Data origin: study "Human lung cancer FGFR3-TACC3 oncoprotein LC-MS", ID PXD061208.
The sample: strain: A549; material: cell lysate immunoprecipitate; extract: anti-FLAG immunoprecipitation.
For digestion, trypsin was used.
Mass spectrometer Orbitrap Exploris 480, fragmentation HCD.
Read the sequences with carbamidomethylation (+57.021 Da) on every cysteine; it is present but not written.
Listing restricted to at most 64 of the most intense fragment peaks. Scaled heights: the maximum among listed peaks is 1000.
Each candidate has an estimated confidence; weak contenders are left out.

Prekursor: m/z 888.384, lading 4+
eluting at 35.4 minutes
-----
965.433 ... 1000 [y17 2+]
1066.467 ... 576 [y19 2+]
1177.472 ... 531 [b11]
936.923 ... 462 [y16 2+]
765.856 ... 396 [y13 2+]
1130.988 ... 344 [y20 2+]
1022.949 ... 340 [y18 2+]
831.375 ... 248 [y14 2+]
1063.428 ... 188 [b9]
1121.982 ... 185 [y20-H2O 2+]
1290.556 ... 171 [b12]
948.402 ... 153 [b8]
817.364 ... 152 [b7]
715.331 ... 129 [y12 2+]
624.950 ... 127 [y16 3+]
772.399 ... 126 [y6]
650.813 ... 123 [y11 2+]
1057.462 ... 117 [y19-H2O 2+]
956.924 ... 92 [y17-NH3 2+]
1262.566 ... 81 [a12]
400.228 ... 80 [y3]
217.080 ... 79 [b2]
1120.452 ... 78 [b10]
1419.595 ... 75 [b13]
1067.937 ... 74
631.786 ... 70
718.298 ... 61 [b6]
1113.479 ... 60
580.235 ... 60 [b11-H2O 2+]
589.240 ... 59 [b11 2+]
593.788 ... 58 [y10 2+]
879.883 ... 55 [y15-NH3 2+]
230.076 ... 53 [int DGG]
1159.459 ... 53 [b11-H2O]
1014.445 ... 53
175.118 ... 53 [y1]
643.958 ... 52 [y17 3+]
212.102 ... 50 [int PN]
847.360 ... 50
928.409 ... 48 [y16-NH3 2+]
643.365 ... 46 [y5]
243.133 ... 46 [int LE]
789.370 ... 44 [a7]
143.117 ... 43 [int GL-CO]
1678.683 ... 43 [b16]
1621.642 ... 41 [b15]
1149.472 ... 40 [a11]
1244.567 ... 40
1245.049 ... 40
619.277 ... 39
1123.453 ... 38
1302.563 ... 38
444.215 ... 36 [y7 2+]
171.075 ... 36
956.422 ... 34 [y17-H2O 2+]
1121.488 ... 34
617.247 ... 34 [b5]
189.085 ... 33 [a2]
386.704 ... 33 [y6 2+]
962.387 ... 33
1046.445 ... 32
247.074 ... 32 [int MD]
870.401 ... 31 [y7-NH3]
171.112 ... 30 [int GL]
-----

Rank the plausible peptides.
TDEDRTVMDGGLESDGPNMTENGLEDESRPQR - 0.99